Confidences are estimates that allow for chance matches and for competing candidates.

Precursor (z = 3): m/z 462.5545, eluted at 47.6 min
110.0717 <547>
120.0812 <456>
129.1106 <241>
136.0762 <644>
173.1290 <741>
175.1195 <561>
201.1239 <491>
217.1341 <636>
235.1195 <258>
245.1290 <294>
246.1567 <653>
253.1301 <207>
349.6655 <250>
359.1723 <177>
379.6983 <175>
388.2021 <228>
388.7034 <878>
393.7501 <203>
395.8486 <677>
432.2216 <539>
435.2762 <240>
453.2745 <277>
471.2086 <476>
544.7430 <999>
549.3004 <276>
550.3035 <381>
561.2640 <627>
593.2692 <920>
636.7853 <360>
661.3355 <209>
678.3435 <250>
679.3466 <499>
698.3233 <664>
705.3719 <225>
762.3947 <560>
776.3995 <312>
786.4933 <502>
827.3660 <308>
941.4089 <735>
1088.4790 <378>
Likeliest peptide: ISPFNEHEGEAR, 99%
Modified residues: none
Elemental formula: C59H88N18O21
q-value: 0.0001
Source protein: Transcription-repair-coupling factor (mfd, Q2K8F7)
Organism: Rhizobium etli
Precursor neutral mass: 1384.642 Da
Stretches of unproven order: G9-E10
Labelled peaks:
- 544.74: y9++
- 593.27: y10++
- 173.13: a2
- 941.41: y8
- 395.85: y10+++
- 698.32: y6
- 246.16: y2
- 217.13: internal PF-CO
- 561.26: y5
- 175.12: y1
- 110.07: immonium H
- 432.22: y4
- 201.12: b2
- 471.21: y8++
- 120.08: immonium F
- 1088.48: y9
- 636.79: y11++
- 827.37: y7
- 245.13: internal PF
- 349.67: y6++
- 359.17: internal PFN

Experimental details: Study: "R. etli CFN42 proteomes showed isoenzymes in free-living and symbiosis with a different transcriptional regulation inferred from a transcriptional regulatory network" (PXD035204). Source species: Rhizobium etli CFN 42. The sample: strain: CFN42; material: free-living cells; setting: free-living culture; time: 6 h growth; medium: minimal medium with ammonium chloride and succinate. The sample was digested using trypsin. Mass spectrometer: LTQ. Fragmentation method: HCD.